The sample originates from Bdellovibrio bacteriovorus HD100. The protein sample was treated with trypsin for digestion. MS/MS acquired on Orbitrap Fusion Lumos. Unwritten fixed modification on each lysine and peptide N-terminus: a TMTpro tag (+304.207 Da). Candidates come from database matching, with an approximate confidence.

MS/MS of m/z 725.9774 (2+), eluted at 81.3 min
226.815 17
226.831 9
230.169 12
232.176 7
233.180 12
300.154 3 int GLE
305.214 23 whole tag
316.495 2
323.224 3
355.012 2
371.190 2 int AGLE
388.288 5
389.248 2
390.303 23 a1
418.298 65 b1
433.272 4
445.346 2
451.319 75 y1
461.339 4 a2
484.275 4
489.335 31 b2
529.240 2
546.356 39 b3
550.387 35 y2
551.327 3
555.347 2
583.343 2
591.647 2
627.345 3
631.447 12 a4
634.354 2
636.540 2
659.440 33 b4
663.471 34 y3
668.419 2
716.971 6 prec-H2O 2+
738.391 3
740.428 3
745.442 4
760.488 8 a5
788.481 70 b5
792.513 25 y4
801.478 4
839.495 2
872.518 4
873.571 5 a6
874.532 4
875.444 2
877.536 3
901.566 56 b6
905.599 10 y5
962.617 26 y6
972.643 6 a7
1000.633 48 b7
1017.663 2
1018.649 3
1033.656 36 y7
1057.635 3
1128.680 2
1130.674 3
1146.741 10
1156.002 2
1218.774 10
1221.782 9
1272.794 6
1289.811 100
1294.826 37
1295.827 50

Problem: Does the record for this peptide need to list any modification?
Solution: No, none.

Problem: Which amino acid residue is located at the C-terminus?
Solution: Lysine (K)

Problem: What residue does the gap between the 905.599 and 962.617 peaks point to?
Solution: Observed difference: 57.018. Matching residue: glycine (G). Residue mass: 57.021.

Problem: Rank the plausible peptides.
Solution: LAGLELVK 0.99

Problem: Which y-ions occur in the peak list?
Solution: y1, y2, y3, y4, y5, y6 and y7.

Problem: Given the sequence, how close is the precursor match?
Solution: The theoretical value, m/z 725.9781, yields a relative error of -0.9 ppm.

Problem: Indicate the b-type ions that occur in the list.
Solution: b1, b2, b3, b4, b5, b6 and b7.

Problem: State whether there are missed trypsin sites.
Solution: No missed cleavages.